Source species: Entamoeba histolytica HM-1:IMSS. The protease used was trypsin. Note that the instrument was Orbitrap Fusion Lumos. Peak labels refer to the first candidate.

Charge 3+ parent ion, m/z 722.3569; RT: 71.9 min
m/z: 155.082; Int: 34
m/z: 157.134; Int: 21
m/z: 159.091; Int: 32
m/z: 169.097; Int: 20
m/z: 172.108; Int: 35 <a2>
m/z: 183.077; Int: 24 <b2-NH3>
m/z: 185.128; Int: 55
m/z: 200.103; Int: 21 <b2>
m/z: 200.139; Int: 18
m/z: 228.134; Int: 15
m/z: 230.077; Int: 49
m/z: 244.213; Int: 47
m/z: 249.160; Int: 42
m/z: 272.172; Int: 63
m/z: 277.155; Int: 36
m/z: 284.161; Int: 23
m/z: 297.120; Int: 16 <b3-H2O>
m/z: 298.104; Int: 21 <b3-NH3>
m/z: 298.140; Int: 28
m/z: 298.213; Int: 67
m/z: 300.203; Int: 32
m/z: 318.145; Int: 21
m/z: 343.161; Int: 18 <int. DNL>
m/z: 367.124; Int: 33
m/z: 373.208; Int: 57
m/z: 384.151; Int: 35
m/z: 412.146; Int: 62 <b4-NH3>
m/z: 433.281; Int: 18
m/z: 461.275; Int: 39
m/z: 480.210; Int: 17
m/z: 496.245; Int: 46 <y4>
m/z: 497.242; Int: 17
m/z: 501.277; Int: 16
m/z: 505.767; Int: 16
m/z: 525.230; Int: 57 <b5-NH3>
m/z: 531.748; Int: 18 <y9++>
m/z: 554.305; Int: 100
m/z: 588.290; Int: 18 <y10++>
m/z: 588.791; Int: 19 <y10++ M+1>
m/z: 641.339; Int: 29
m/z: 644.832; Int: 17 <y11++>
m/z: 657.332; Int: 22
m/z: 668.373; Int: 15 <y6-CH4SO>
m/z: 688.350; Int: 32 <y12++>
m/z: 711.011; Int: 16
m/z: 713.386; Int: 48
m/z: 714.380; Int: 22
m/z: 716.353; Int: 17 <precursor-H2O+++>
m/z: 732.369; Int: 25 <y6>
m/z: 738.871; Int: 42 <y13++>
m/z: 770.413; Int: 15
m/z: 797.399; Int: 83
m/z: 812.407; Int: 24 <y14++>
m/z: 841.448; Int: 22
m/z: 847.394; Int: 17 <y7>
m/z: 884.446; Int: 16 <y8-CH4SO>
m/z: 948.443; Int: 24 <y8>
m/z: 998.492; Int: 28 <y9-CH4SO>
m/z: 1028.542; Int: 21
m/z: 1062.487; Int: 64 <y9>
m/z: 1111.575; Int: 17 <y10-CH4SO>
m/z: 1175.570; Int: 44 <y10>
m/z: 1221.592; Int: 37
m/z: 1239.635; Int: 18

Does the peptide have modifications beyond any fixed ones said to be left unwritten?
Yes. On the peptide: oxidation on M17.

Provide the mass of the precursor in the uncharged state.
It comes to 2164.049 Da, via (m/z − 1.00728) × 3.

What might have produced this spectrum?
QADNLFTSLINTDHVTM[+15.9949]TK (0.99)
Further peaks fit a co-eluting peptide: ALLYIPAEGPNPFAPKDPEK [z=3] - b2 185.128, b3 298.213, y3 373.208, b4 461.275, y6 713.386, y9 1028.542, y11 1239.635